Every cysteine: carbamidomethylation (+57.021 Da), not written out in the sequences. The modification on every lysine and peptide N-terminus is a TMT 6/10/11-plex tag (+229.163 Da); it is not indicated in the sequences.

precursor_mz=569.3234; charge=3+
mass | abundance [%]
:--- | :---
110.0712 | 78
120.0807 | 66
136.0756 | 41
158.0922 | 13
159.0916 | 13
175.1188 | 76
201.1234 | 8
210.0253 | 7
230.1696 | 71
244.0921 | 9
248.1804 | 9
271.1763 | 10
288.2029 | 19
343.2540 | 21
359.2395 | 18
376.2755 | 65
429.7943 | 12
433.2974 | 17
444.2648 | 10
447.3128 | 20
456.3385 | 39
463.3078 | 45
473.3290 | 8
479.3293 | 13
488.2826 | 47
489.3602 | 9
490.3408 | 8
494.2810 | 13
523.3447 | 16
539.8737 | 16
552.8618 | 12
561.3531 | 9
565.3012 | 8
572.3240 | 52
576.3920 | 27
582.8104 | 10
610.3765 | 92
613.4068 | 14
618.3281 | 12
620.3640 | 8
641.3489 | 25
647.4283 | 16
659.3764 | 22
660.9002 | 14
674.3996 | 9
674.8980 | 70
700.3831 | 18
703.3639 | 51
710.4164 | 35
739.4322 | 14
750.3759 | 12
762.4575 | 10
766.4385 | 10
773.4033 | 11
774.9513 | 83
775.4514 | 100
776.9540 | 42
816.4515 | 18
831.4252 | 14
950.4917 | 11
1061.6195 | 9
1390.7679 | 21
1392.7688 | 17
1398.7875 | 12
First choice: DVQMLQDAISK
Confidence: 99%
Modifications: only the fixed ones; Calculated monoisotopic mass: 1704.9486 Da; Mass error: -0.1 ppm; Bond coverage: 9 of 10; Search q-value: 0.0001; Source protein: Hsp90 co-chaperone Cdc37 (Cdc37, Q61081); Location: 314-324; Neutral mass: 1704.948 Da; Order not shown by the fragments: D1-V2
Labelled peaks:
m/z 376.2755: y1
m/z 463.3078: y2
m/z 576.3920: y3
m/z 647.4283: y4
m/z 762.4575: y5
m/z 444.2648: b2
m/z 572.3240: b3
m/z 703.3639: b4
m/z 816.4515: b5
m/z 230.1696: cleaved tag

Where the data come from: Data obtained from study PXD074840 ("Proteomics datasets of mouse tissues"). Sampled organism(s): Mus musculus. Tissue-resolved proteome and N-glycoproteome atlas of adult male and female C57BL/6N mice across many tissues. Each tissue was analysed as a TMT 11-plex set of five males and five females plus a pooled reference. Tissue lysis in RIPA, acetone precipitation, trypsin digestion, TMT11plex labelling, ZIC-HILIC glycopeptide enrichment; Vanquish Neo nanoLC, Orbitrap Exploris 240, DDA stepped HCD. Sample details: strain: C57BL/6N; sex: male and female mixed in TMT set. The protein sample was treated with trypsin for digestion. Recorded with HCD fragmentation (instrument: Orbitrap Exploris 240).